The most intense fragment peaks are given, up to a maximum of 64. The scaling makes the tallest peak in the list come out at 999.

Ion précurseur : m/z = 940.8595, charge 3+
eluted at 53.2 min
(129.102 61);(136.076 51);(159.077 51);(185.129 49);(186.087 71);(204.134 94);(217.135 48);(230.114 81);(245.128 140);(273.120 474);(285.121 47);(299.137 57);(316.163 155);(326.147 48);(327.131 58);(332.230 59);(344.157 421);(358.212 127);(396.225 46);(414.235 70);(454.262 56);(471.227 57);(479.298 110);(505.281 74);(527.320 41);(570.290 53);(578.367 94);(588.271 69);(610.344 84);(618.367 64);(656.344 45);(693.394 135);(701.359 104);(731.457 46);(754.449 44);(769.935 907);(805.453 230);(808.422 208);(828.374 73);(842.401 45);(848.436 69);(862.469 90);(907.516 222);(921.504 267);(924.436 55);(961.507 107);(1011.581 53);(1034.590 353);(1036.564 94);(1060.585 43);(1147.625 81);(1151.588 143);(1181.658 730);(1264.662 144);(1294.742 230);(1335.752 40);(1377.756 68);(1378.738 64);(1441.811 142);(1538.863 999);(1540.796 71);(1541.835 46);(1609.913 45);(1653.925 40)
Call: LATQIGSQLVGVLYILDEPSIGLHQR
Match confidence: 90%
Formula: C127H210N34O38
Monoisotopic mass: 2819.5545 Da
Error: +0.8 ppm
Matched intensity: 15%
Bonds covered: 12 of 25
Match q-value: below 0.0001
Protein: UvrABC system protein A (Celly_2782, F0RB22)
Organism: Cellulophaga lytica
Order not shown by the fragments: L1-A2, T3-Q4, G6-V10, G11-V12, P19-I21, G22-R26
Explained peaks:
immonium Y 136.076
b(2) 185.129
b(4)-H2O 396.225
b(4) 414.235
y(8)++ 454.262
b(5) 527.320
y(5) 610.344
y(8) 907.516
b(10) 1011.581
y(9) 1036.564
y(21)++ 1147.625
y(10) 1151.588
y(11) 1264.662
y(12) 1377.756
y(13) 1540.796
y(14) 1653.925
Apparently also in the isolation window: SANAPFIFLIDDVFKGK, 2+, precursor 941.51. Ions: b(2) 159.077, y(2) 204.134, b(3) 273.120, y(3) 332.230, b(4) 344.157, y(4) 479.298, y(5) 578.367, y(6) 693.394, b(7) 701.359, y(7) 808.422, b(8) 848.436, y(8) 921.504, y(9) 1034.590, y(10) 1181.658, y(11) 1294.742, y(12) 1441.811, y(13) 1538.863, y(14) 1609.913

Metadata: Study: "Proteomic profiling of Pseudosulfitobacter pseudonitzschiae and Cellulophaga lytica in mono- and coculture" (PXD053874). The study covers Cellulophaga lytica and Pseudosulfitobacter pseudonitzschiae. Experimental condition: material: cells from agar colonies; medium: RMAR agar (1.2% agar). The protein sample was treated with trypsin for digestion. The peptide ions were fragmented by HCD; the mass spectrometer was Orbitrap Exploris 480.